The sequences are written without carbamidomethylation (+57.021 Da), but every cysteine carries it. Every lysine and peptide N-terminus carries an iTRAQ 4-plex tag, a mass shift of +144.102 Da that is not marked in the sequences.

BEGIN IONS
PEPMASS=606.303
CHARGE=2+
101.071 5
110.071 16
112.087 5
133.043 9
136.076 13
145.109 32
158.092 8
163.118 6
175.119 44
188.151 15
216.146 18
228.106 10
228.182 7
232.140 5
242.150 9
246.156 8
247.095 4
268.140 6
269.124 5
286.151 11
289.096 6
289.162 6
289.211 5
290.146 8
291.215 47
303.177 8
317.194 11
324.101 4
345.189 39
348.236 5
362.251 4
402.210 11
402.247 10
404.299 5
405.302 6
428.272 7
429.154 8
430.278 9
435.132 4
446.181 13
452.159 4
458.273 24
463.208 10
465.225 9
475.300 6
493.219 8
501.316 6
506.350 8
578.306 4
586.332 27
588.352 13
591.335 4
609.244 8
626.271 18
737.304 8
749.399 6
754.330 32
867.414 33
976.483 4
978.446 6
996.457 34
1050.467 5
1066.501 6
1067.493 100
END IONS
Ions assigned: 175.12 [y1] | 303.18 [y2] | 463.21 [y3] | 626.27 [y4] | 754.33 [y5] | 867.41 [y6] | 996.46 [y7] | 216.15 [b1] | 345.19 [b2] | 458.27 [b3] | 586.33 [b4] | 749.40 [b5] | 158.09 [y1-NH3] | 286.15 [y2-NH3] | 446.18 [y3-NH3] | 609.24 [y4-NH3] | 737.30 [y5-NH3] | 978.45 [y7-H2O] | 188.15 [a1] | 317.19 [a2] | 430.28 [a3] | 242.15 [int(IQ)] | 289.10 [int(CQ)] | 324.10 [int(YC)] | 452.16 [int(QYC)] | 101.07 [immonium Q] | 112.09 [immonium R-NH3] | 133.04 [immonium C(cam)] | 136.08 [immonium Y] | 145.11 [cleaved tag]
Suggested sequence: AEIQYCQR
Est. probability: 99%
Modifications: only the fixed ones; Theoretical neutral mass: 1210.5886 Da; Protein: Kinesin-like protein KIF9 (Kif9, Q9WV04); Residues: 682-689

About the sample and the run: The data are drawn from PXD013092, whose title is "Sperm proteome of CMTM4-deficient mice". Species: Mus musculus. Experimental condition: material: sperm; itraq mix: Cmtm4 knockout and wild type. Proteins were subjected to digestion with trypsin. The peptides were measured on Q Exactive.